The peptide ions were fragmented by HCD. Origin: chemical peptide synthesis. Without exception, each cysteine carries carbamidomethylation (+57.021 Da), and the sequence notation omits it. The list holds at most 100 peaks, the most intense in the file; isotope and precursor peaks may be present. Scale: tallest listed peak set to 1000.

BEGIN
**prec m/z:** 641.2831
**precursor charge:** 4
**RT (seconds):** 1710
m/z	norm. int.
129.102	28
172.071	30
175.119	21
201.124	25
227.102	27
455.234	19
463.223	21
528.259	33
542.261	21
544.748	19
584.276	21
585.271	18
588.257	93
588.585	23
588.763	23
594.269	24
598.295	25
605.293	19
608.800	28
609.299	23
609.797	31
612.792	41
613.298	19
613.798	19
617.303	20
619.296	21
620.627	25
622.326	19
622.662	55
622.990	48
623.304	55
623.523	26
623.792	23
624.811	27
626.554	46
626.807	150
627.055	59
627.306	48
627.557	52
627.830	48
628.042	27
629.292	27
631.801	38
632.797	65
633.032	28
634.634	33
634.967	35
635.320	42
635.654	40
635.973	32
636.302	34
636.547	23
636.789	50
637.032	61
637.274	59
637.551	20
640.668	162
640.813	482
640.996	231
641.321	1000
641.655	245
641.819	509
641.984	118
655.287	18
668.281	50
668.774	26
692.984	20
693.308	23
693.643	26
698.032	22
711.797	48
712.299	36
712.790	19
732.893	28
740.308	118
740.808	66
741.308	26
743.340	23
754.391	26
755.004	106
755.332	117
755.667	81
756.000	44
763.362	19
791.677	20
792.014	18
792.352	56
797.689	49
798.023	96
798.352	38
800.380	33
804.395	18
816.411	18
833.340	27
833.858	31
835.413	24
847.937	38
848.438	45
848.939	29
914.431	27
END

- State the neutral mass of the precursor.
  Evaluating 4 × (m/z − 1.00728) gives 2561.103 Da.

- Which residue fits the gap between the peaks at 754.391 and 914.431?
  They sit 160.040 apart, and that matches cysteine (C) with carbamidomethylation (residue mass 160.031).

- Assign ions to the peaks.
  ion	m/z
y1 +R	175.119
y7	754.391
y8 +C	914.431
y10 2+ +SS	544.748
y11 2+ +S	588.257
y12 2+ +C	668.281
y13 2+ +S	711.797
y14 2+ +G	740.308
y15 2+ +W	833.340
y20 3+	755.004
y21 3+ +Q	797.689
b2 +GN	172.071
b7	800.380
b9 2+ +PW	542.261
p-H2O 4+	636.789
p-NH3 4+	637.032
y11 2+ 13C	588.763
y13 2+ 13C	712.299
y14 2+ 13C	740.808
y14 2+ 13C2	741.308
y20 3+ 13C	755.332
y20 3+ 13C2	755.667
y20 3+ 13C3	756.000
y21 3+ 13C	798.023
y21 3+ 13C2	798.352

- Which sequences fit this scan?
  GNQWRTGPWGSCSSSCSGGLQHR 0.99

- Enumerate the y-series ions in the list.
  y1, y7, y8, y10, y11, y12, y13, y14, y15, y20 and y21.

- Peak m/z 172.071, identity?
  Identity of m/z 172.071: b2 - the first 2 residues (GN), charge 1+.

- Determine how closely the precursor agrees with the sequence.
  The theoretical m/z is 641.2832, which gives an error of -0.1 ppm.